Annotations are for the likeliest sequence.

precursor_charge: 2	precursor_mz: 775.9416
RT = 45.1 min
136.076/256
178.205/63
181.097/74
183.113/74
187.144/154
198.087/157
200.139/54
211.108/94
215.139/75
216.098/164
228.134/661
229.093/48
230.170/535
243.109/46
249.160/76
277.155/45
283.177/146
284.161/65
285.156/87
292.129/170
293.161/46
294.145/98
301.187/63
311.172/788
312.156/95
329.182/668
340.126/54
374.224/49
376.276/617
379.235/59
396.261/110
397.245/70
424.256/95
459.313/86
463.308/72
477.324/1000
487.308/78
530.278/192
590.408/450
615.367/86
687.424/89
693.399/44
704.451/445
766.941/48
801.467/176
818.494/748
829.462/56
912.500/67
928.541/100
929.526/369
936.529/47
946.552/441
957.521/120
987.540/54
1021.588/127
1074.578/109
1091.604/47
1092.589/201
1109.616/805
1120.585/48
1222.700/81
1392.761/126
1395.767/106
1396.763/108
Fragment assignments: 376.28 -> y1; 477.32 -> y2; 590.41 -> y3; 704.45 -> y4; 818.49 -> y5; 946.55 -> y6; 1109.62 -> y7; 1222.70 -> y8; 228.13 -> b2; 329.18 -> b3; 459.31 -> y2-H2O; 687.42 -> y4-NH3; 801.47 -> y5-NH3; 928.54 -> y6-H2O; 929.53 -> y6-NH3; 1091.60 -> y7-H2O; 1092.59 -> y7-NH3; 211.11 -> b2-NH3; 311.17 -> b3-H2O; 312.16 -> b3-NH3; 424.26 -> b4-H2O; 200.14 -> a2; 301.19 -> a3; 766.94 -> prec-H2O++; 187.14 -> int TI-CO; 198.09 -> int NT-H2O; 215.14 -> int TI; 216.10 -> int NT; 229.09 -> int NN; 243.11 -> int QN; 249.16 -> int IY-CO; 277.16 -> int IY; 292.13 -> int YQ; 136.08 -> immonium Y; 230.17 -> tag ion
Leading candidate: LNTIYQNNLTK[+229.1629]
Est. probability: 0.99
Not ruled out: none found
Modifications: a TMT 6/10/11-plex tag on K11; Mass error: +1.3 ppm; Explained intensity: 80%; Bonds covered: 9 of 10; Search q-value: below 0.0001; From protein: Glutathione reductase, mitochondrial (Gsr, P47791); Position in protein: 132-142; Species: Mus musculus; Residues the ladder does not order: L1-N2

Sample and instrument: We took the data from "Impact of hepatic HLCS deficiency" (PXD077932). The sample comes from Mus musculus. Recorded for this sample: run type: fraction series; material: liver; genotype: Hlcs floxed; time: 24 h fasted; tmt mix: eGFP-injected control and iCre-injected Hlcs liver knockout; fraction: 13. Cleavage enzyme: trypsin. Fragmentation was carried out by HCD, with Orbitrap Fusion Lumos as the instrument.